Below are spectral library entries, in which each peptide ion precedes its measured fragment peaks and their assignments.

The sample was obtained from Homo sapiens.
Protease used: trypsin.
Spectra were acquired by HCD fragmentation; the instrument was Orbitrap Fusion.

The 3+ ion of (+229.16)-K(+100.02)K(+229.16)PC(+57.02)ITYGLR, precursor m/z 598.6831
110.071	10	?
120.081	4	?
136.076	5	Y immonium
158.092	6	y_1-NH3
159.133	2	?
173.149	2	?
173.452	3	?
173.461	9	?
175.119	24	y_1
176.159	3	?
230.170	20	cleaved tag
248.181	9	?
271.177	2	y_2-NH3
328.197	4	y_3-NH3
376.275	9	?
394.275	5	?
408.273	17	b_2 2+
458.280	5	b_1
473.327	3	?
536.815	7	b_4 2+
548.359	2	?
565.008	2	?
565.344	30	?
568.347	2	?
569.015	2	?
577.310	3	?
577.360	41	?
584.008	6	?
592.681	8	parent-H2O 3+
609.336	4	y_5
634.876	3	b_6-H2O 2+
636.839	2	?
637.339	4	?
643.880	15	b_6 2+
657.414	3	?
668.886	5	y_9 2+
669.385	6	y_9 2+ isotope
687.869	2	?
703.909	3	?
711.416	4	?
722.421	3	y_6
722.888	3	?
725.413	7	b_7 2+
725.914	7	b_7 2+ isotope
732.927	3	?
753.924	24	b_8 2+
768.453	7	?
782.941	7	?
783.442	12	?
786.469	3	?
786.973	5	?
788.482	6	?
796.468	5	?
797.959	3	?
809.948	9	?
810.459	15	b_9 2+
818.459	66	?
818.960	100	?
832.454	2	?
882.453	2	y_7
979.503	16	y_8
1477.782	6	?
1479.786	6	?
1485.795	3	?
Reliability: 90%

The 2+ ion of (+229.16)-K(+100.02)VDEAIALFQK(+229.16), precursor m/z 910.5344
101.170	8	?
101.226	8	?
120.080	8	F immonium
173.150	8	?
173.451	12	?
173.460	100	?
175.119	7	?
183.149	8	?
230.170	91	cleaved tag
248.180	19	?
335.221	6	?
349.243	11	?
376.276	60	y_1
377.238	24	?
393.226	7	?
458.282	13	b_1
489.359	74	?
490.323	15	?
504.336	20	y_2
557.350	7	b_2
604.386	8	?
618.385	13	?
651.404	26	y_3
661.411	26	?
664.385	7	?
672.375	33	b_3
725.883	18	?
733.407	37	?
764.486	17	y_4
786.800	8	?
801.423	10	b_4
835.526	18	y_5
860.527	34	?
867.478	7	?
872.459	19	b_5
896.478	6	?
900.987	8	?
901.502	10	?
902.024	19	parent-NH3 2+
923.496	8	?
960.189	6	?
976.087	6	?
985.540	22	b_6
1019.646	6	y_7
1056.577	17	b_7
1086.570	17	?
1148.695	20	y_8
1158.576	24	?
1169.662	15	b_8
1201.597	7	?
1233.603	9	?
1263.706	13	y_9
1281.687	7	?
1312.607	7	?
1316.732	16	b_9
1330.616	41	?
1362.779	7	y_10
1445.794	6	?
1589.799	7	?
1661.920	19	?
1662.925	31	?
1663.877	18	?
1664.960	21	?
1665.940	34	?
Reliability: 90%